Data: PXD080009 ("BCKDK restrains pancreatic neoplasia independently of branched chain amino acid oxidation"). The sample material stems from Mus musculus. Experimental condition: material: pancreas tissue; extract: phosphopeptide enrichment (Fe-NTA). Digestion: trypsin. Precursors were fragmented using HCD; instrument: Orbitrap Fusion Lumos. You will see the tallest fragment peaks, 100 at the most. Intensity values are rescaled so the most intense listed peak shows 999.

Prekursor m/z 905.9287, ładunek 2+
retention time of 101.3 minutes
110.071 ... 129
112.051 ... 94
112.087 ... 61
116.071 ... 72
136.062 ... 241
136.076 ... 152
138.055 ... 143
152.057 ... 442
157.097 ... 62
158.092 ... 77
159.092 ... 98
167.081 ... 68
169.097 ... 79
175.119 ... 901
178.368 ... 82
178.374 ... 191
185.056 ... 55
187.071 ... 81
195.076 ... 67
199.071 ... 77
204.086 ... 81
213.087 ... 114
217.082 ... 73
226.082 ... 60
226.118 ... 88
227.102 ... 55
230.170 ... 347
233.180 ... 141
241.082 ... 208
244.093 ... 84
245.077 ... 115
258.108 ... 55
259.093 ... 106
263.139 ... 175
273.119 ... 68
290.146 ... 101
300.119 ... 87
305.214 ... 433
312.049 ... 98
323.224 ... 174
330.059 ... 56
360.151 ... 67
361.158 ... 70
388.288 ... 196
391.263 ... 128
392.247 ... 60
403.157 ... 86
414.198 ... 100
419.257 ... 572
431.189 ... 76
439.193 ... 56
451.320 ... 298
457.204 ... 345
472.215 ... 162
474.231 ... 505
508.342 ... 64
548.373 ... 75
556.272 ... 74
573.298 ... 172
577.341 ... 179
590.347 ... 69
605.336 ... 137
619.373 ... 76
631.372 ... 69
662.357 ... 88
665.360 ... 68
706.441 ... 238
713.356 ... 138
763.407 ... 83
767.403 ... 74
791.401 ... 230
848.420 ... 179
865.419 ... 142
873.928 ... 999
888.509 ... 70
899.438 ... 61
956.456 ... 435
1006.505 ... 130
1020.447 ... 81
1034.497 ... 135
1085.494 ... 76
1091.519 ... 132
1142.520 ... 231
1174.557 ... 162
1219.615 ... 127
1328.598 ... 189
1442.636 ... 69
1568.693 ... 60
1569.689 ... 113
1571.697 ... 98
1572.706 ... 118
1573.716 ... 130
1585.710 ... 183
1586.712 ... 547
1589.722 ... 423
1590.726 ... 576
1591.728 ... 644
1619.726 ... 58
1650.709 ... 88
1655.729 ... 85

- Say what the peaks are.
  y1 175.12
y2 290.15
y4 474.23
y5 573.30
y9 1020.45
b1 419.26
b2 605.34
b3 662.36
b4 791.40
b5 848.42
b6 1034.50
b7 1091.52
y1-17 158.09
y2-17 273.12
y3-17 360.15
y4-17 457.20
y5-17 556.27
y7-64 713.36
y8-64 899.44
y9-64 956.46
y10-64 1085.49
y11-64 1142.52
y12-64 1328.60
b8-64 1174.56
a1 391.26
a2 577.34
a4 763.41
a6 1006.51
precursor-64^2+ 873.93
int. GEG-18 226.08
int. GEG 244.09
int. PSD 300.12
imm R-17 112.09
imm W 159.09
tag ion 305.21

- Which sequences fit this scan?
  1. [TMTpro]-NWGEGWGM[Oxidation]VPSDR - 99%

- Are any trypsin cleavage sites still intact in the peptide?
  Zero missed sites.

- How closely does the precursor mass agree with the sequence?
  Theoretical m/z 905.9287; mass error 0.0 ppm.

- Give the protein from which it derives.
  Alpha-amylase (Q8C5B4), residues 291 to 303 (other genes whose proteins hold it: 1).